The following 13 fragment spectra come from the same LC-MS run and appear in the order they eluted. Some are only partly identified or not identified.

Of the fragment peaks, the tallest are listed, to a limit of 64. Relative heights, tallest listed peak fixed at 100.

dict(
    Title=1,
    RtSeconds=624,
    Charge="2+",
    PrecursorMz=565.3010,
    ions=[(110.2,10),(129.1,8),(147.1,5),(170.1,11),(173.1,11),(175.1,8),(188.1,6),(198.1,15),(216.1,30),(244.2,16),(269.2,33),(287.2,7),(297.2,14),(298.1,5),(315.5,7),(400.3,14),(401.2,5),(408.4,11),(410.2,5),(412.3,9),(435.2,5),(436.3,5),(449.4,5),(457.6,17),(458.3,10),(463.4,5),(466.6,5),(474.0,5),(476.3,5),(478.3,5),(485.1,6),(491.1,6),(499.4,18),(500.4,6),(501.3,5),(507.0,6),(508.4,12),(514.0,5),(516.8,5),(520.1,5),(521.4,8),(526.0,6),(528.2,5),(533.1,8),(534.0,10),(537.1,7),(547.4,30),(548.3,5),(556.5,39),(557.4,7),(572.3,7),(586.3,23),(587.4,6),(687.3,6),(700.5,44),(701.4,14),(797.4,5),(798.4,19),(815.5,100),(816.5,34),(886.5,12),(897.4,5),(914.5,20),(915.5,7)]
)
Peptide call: GGTVDNSVRPK
Match confidence: 99%
Modified residues: none | Calculated monoisotopic mass: 1128.5887 Da | Precursor mass error: -1.1 ppm | Share of listed intensity explained: 62% | Protein match: Anoctamin-6 (Ano6, Q6P9J9)
Fragment matches:
147.1  y1
244.2  y2
400.3  y3
499.4  y4
586.3  y5
700.5  y6
815.5  y7
408.4  y7++
914.5  y8
508.4  y9++
216.1  b3
886.5  b9
129.1  y1-H2O
797.4  y7-H2O
798.4  y7-NH3
897.4  y8-NH3
198.1  b3-H2O
297.2  b4-H2O
412.3  b5-H2O
188.1  a3
287.2  a4
556.5  precursor-H2O++
500.4  y4 13C
587.4  y5 13C
701.4  y6 13C
816.5  y7 13C
915.5  y8 13C

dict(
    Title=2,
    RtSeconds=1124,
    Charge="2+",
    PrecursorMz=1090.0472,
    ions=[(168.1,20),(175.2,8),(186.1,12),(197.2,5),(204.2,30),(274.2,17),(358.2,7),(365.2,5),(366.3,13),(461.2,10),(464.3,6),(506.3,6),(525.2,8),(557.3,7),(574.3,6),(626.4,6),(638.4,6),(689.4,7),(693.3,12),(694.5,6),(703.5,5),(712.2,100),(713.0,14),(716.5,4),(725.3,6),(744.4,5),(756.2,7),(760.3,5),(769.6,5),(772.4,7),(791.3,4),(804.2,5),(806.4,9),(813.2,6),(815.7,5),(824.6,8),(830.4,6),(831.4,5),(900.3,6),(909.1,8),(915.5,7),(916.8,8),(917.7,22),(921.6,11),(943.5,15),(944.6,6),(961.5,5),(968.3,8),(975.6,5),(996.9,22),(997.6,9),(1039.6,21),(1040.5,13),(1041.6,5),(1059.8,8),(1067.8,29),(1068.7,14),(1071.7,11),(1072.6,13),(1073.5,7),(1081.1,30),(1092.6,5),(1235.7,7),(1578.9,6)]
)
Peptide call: GEGTPAAGDGLGRPLGPTPSQSR at M+1
Match confidence: 98%
Modified residues: none | Calculated monoisotopic mass: 2177.0825 Da | Share of listed intensity explained: 35% | Protein match: Solute carrier family 12 member 2 (Slc12a2, P55012)
Fragment matches:
175.2  y1
574.3  y5
772.4  y7
1039.6  y10
712.2  y14++
769.6  y15++
917.7  y19++
968.3  y20++
996.9  y21++
756.2  b9
813.2  b10
557.3  y5-NH3
1235.7  y12-NH3
824.6  y17-H2O++
1040.5  y10 13C

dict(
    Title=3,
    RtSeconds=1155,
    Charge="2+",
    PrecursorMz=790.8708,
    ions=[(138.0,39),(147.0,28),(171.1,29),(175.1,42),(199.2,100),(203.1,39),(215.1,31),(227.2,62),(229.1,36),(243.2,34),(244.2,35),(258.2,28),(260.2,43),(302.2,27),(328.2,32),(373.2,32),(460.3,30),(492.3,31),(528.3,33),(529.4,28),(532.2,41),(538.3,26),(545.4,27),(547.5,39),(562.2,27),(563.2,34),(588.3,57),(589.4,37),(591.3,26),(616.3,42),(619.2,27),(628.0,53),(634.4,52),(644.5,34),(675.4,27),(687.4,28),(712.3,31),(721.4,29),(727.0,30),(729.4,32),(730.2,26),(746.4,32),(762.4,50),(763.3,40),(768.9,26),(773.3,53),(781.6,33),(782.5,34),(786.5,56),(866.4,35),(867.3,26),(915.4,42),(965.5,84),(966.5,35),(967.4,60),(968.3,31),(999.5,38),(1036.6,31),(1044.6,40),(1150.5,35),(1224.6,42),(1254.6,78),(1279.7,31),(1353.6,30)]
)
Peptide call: LLEEQTCEAASETR at M+1
Match confidence: 99%
Modified residues: none | Calculated monoisotopic mass: 1578.7196 Da | Share of listed intensity explained: 26% | Protein match: A-kinase anchor protein 8 (Akap8, Q9DBR0)
Fragment matches:
175.1  y1
492.3  y4
563.2  y5
634.4  y6
866.4  y8
967.4  y9
1224.6  y11
1353.6  y12
227.2  b2
258.2  y2-H2O
545.4  y5-H2O
199.2  a2
328.2  a3
781.6  precursor-H2O++
968.3  y9 13C

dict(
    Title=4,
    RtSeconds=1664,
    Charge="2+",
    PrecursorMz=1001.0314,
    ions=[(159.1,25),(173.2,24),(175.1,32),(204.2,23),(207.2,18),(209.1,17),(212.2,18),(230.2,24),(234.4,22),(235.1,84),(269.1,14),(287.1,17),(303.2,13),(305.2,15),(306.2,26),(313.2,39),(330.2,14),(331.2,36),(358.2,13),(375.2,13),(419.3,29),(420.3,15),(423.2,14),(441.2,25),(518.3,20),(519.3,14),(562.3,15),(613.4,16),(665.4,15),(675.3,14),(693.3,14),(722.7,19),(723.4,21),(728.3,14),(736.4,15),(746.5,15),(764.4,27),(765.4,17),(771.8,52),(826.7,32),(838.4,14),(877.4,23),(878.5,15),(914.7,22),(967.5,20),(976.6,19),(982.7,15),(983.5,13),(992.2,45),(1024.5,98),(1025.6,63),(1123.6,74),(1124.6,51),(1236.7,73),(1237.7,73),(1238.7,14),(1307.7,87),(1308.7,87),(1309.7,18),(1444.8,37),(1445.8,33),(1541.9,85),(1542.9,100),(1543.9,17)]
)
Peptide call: TAGTQPHALVGTYNTLLSR at M+1
Match confidence: 99%
Modified residues: none | Calculated monoisotopic mass: 1999.0487 Da | Share of listed intensity explained: 66% | Protein match: Discoidin, CUB and LCCL domain-containing protein 2 (Dcbld2, Q91ZV3)
Fragment matches:
175.1  y1
375.2  y3
967.5  y8
1024.5  y9
1123.6  y10
562.3  y10++
1236.7  y11
1307.7  y12
1444.8  y13
1541.9  y14
771.8  y14++
914.7  y17++
173.2  b2
230.2  b3
331.2  b4
693.3  b7
764.4  b8
877.4  b9
976.6  b10
358.2  y3-NH3
212.2  b3-H2O
313.2  b4-H2O
441.2  b5-H2O
675.3  b7-H2O
746.5  b8-H2O
303.2  a4
665.4  a7
736.4  a8
765.4  b8 13C
878.5  b9 13C
1025.6  y9 13C
1124.6  y10 13C
1308.7  y12 13C
1445.8  y13 13C
1542.9  y14 13C

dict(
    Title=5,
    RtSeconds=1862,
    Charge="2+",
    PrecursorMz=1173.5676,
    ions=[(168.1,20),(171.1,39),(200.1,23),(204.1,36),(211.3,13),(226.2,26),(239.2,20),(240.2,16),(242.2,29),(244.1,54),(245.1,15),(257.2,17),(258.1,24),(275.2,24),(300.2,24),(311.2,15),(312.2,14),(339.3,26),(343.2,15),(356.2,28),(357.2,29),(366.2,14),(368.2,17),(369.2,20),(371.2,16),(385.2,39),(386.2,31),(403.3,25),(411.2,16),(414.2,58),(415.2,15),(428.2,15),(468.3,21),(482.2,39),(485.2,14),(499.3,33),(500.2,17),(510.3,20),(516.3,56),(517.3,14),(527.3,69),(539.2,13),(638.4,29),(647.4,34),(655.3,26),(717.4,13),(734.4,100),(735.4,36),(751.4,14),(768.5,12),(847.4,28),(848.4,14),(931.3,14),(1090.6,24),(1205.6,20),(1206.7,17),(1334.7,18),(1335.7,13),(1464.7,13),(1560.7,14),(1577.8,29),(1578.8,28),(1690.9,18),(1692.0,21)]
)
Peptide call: AVENIQINEEDNEISMLQQK at M+1
Match confidence: 98%
Modified residues: none | Calculated monoisotopic mass: 2344.1217 Da | Share of listed intensity explained: 60%
Fragment matches:
275.2  y2
403.3  y3
516.3  y4
647.4  y5
734.4  y6
847.4  y7
1090.6  y9
1205.6  y10
1334.7  y11
1577.8  y13
1690.9  y14
171.1  b2
300.2  b3
414.2  b4
527.3  b5
655.3  b6
768.5  b7
257.2  y2-H2O
258.1  y2-NH3
385.2  y3-H2O
717.4  y6-NH3
1560.7  y13-NH3
510.3  b5-NH3
638.4  b6-NH3
751.4  b7-NH3
499.3  a5 or y4-NH3
415.2  b4 13C
517.3  y4 13C
735.4  y6 13C
848.4  y7 13C
1206.7  y10 13C
1335.7  y11 13C
1578.8  y13 13C
1692.0  y14 13C

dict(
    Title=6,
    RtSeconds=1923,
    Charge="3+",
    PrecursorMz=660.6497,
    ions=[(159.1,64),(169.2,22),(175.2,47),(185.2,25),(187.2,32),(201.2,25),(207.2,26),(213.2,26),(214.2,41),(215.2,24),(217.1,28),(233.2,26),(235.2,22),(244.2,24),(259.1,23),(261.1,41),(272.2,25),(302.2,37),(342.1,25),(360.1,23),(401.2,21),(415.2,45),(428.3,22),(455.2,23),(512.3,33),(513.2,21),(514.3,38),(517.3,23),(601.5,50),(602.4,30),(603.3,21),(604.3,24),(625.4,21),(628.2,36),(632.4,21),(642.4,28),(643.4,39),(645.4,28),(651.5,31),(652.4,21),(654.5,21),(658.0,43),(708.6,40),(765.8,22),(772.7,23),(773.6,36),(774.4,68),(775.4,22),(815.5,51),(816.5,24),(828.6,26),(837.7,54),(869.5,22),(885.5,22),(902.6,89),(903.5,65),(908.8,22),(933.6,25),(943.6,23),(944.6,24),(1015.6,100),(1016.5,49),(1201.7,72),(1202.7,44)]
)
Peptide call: ACMEETLWLQENIRDK at M+1
Match confidence: 99%
Modified residues: none | Calculated monoisotopic mass: 1977.9288 Da | Share of listed intensity explained: 44%
Fragment matches:
645.4  y5
774.4  y6
902.6  y7
1015.6  y8
1201.7  y9
601.5  y9++
658.0  y10++
708.6  y11++
837.7  y13++
175.2  b2
244.2  y2-H2O
885.5  y7-NH3
828.6  y13-H2O++
401.2  y3-NH3 or y9+++
654.5  precursor-H2O+++
159.1  immonium W
775.4  y6 13C
903.5  y7 13C
1016.5  y8 13C
1202.7  y9 13C

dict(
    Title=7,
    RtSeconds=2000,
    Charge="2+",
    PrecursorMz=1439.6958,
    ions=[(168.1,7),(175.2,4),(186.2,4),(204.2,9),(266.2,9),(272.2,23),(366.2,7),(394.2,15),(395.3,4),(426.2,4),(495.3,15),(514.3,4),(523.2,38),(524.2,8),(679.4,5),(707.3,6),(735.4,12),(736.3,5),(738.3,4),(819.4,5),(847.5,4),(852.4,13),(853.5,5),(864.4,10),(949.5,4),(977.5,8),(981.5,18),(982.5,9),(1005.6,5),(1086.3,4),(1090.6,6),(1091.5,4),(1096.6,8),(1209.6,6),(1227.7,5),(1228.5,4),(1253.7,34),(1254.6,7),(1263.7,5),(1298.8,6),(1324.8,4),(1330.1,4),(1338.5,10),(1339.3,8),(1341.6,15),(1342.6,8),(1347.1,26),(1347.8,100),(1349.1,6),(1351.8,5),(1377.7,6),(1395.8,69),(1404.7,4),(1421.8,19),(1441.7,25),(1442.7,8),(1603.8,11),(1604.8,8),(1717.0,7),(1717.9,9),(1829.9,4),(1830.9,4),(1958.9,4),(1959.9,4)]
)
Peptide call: ALPPAQEPDEILYVNMDEGGSHLEPR at M+1
Match confidence: 95%
Modified residues: none | Calculated monoisotopic mass: 2876.3651 Da | Share of listed intensity explained: 32% | Protein match: Tyrosine-protein kinase receptor UFO (Axl, Q00993)
Fragment matches:
175.2  y1
272.2  y2
514.3  y4
738.3  y6
852.4  y8
981.5  y9
1096.6  y10
1227.7  y11
1341.6  y12
1603.8  y14
1717.0  y15
1829.9  y16
1958.9  y17
1086.3  y19++
1298.8  y23++
1347.1  y24++
707.3  b7
1209.6  y11-H2O
168.1  b2-NH3
679.4  a7
853.5  y8 13C
982.5  y9 13C
1342.6  y12 13C
1604.8  y14 13C
1717.9  y15 13C
1830.9  y16 13C
1959.9  y17 13C

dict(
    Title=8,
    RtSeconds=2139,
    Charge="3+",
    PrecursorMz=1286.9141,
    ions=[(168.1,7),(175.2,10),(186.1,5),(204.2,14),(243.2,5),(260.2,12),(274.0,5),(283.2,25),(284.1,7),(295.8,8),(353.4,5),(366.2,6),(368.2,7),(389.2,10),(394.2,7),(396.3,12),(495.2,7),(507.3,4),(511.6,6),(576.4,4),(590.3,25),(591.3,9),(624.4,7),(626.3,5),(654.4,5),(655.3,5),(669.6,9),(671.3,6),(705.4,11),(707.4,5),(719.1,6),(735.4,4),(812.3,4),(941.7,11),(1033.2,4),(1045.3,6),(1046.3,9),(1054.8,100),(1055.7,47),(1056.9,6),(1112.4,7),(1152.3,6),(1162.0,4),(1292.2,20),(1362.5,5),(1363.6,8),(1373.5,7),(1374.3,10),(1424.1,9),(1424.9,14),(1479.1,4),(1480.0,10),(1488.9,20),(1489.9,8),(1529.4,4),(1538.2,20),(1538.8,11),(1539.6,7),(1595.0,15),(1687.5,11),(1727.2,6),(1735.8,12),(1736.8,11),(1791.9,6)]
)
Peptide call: unidentified

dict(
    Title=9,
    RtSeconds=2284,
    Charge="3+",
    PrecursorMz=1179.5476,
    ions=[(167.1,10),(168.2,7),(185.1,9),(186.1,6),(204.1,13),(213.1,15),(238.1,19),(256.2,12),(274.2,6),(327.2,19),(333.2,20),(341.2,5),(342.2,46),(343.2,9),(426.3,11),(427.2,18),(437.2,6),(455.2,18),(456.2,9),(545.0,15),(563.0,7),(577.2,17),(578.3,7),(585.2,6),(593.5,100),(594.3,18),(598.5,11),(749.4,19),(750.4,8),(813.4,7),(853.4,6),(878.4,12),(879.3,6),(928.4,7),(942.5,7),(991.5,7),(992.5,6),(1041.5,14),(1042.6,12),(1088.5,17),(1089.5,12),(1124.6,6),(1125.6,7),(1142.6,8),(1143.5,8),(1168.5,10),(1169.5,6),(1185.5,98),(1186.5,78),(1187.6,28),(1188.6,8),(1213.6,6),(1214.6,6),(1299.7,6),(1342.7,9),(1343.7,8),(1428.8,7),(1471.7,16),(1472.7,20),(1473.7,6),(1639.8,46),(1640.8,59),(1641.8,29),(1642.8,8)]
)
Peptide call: unknown

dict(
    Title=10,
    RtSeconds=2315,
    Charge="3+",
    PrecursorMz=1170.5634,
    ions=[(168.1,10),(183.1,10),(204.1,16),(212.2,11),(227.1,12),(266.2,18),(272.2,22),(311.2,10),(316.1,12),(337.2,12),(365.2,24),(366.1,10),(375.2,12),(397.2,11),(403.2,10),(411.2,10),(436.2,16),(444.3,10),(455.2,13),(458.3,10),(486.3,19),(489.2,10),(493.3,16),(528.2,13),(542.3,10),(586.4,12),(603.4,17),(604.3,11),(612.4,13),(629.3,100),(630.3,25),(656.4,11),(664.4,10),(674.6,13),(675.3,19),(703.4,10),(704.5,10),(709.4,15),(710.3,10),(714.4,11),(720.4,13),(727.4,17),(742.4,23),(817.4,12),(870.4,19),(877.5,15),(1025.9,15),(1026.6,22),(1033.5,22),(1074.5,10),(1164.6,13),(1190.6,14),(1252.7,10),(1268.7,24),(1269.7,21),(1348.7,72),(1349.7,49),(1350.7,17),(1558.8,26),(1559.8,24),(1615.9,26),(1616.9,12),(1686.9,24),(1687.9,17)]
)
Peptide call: GSIAQAAGAPQ(+0.98)TQSSCPPAVAGPLPSMYQIPEMPR
Match confidence: 45%
Other candidates: GSIAQAAGAPQTQ(+0.98)SSCPPAVAGPLPSMYQIPEMPR (confidence 35%); GSIAQAAGAPQTQSSCPPAVAGPLPSMYQIPEMPR at M+1 (confidence 10%)
Deamidation and a 13C precursor both add about 1 Da.
Protein match: Neurogenic locus notch homolog protein 2 (Notch2, O35516)
Fragment matches for the first candidate:
272.2  y2
403.2  y3
629.3  y5
742.4  y6
870.4  y7
1033.5  y8
1348.7  y11
1558.8  y13
1615.9  y14
1686.9  y15
528.2  b6
656.4  b8
727.4  b9
311.2  b4-H2O
709.4  b9-H2O
1252.7  b14-NH3
630.3  y5 13C
1349.7  y11 13C
1559.8  y13 13C
1616.9  y14 13C
1687.9  y15 13C

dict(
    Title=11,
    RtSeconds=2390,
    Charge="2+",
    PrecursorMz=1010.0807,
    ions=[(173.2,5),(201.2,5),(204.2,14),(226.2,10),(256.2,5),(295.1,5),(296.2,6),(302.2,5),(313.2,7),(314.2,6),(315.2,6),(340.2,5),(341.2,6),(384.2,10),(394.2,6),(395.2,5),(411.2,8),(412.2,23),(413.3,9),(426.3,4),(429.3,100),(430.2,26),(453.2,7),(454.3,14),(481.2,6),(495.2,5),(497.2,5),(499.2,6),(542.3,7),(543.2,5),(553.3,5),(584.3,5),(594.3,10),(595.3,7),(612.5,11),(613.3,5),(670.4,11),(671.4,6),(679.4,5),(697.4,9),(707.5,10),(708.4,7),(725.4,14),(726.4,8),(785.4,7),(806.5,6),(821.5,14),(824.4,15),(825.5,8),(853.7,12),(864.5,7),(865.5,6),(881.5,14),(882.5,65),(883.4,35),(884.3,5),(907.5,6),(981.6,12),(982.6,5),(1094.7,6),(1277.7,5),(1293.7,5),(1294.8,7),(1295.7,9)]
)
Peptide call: LSLPGTGVSLLVPN(+0.98)GAIPQGK
Match confidence: 90%
Modified residues: deamidation on N14 | Calculated monoisotopic mass: 2018.1412 Da | Precursor mass error: +2.8 ppm | Share of listed intensity explained: 63% | Protein match: Netrin receptor UNC5B (Unc5b, Q8K1S3)
Fragment matches:
204.2  y2
429.3  y4
542.3  y5
613.3  y6
670.4  y7
785.4  y8
882.5  y9
981.6  y10
1094.7  y11
1294.8  y13
853.7  y18++
201.2  b2
411.2  b4
725.4  b8
412.2  y4-NH3
864.5  y9-H2O
1277.7  y13-NH3
296.2  b3-H2O
394.2  b4-NH3
707.5  b8-H2O
907.5  b10-H2O
173.2  a2
697.4  a8 or y14++
413.3  y4-NH3 13C
430.2  y4 13C
726.4  b8 13C
883.4  y9 13C
982.6  y10 13C

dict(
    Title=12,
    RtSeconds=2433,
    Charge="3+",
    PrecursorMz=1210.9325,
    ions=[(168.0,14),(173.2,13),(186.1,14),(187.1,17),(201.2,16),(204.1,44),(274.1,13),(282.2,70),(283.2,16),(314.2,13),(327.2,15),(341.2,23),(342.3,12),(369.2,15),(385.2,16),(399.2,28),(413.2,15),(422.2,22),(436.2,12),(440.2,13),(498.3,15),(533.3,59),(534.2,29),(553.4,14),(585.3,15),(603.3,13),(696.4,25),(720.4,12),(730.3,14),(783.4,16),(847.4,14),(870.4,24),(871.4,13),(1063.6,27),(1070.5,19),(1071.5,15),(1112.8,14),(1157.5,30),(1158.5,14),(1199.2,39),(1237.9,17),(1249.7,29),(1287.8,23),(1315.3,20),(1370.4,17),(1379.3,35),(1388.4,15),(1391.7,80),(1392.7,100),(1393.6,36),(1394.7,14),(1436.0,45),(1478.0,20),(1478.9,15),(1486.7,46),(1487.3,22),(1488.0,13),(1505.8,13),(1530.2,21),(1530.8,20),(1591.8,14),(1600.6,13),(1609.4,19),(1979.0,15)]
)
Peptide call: VSILSASPVSDVSYVFGSN(+0.98)QSLPHSSLSSYPSSSR at M+1
Match confidence: 65%
Other candidates: VSILSASPVSDVSYVFGSNQ(+0.98)SLPHSSLSSYPSSSR at M+1 (confidence 20%)
Protein match: Tensin-4 (Tns4, Q8BZ33)
Fragment matches for the first candidate:
436.2  y4
533.3  y5
696.4  y6
783.4  y7
870.4  y8
1070.5  y10
1157.5  y11
1391.7  y13
1591.8  y15
1979.0  y19
1237.9  y23++
1287.8  y24++
1486.7  y28++
1530.2  y29++
1609.4  y31++
187.1  b2
413.2  b4
1478.0  y28-H2O++
282.2  b3-H2O
553.4  b6-H2O
1315.3  b26-H2O++
1063.6  y20++ or b21++
871.4  y8 13C
1071.5  y10 13C
1158.5  y11 13C

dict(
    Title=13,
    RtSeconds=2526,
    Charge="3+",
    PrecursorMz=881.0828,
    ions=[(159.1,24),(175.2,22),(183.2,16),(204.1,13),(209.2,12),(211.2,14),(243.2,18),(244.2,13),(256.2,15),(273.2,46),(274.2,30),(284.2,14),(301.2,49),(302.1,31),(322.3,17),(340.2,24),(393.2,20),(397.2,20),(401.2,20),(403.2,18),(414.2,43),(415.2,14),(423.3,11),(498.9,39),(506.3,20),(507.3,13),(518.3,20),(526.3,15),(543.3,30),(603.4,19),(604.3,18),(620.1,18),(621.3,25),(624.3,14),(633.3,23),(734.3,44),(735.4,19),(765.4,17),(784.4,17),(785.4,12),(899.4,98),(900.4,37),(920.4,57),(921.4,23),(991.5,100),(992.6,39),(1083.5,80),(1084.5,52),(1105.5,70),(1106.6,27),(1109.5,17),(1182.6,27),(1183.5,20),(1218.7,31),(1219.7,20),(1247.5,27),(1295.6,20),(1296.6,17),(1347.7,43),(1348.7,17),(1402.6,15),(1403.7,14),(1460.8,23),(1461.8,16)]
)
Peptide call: HAIAIDYDPLEGYVYWTDDEVR at M+1
Match confidence: 99%
Modified residues: none | Calculated monoisotopic mass: 2639.2180 Da | Share of listed intensity explained: 50% | Protein match: Low-density lipoprotein receptor-related protein 5 (Lrp5, Q91VN0)
Fragment matches:
175.2  y1
274.2  y2
403.2  y3
518.3  y4
633.3  y5
734.3  y6
920.4  y7
1083.5  y8
1182.6  y9
1402.6  y11
209.2  b2
322.3  b3
393.2  b4
506.3  b5
621.3  b6
784.4  b7
899.4  b8
498.9  b9++
1109.5  b10
620.1  b11++
1295.6  b12
256.2  y2-H2O
603.4  b6-H2O
159.1  immonium W
735.4  y6 13C
900.4  b8 13C
921.4  y7 13C
1084.5  y8 13C
1183.5  y9 13C
1296.6  b12 13C
1403.7  y11 13C

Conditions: The sample originates from Mus musculus. Cell surface proteins biotinylated with Sulfo-NHS-SS-biotin and enriched, then digested; about 1 µg loaded on Evotips and separated on an Evosep One (15 cm column, 44 min) coupled to an Orbitrap Fusion Lumos, positive mode, with ion trap CID MS2. Experimental condition: material: pancreatic cancer cells; genotype: wild type (parental); extract: cell surface biotinylation enrichment. Proteins were subjected to digestion with trypsin. The measurements used Orbitrap Fusion Lumos as the mass spectrometer and HCD for fragmentation. Fragment tolerance: 0.5 m/z.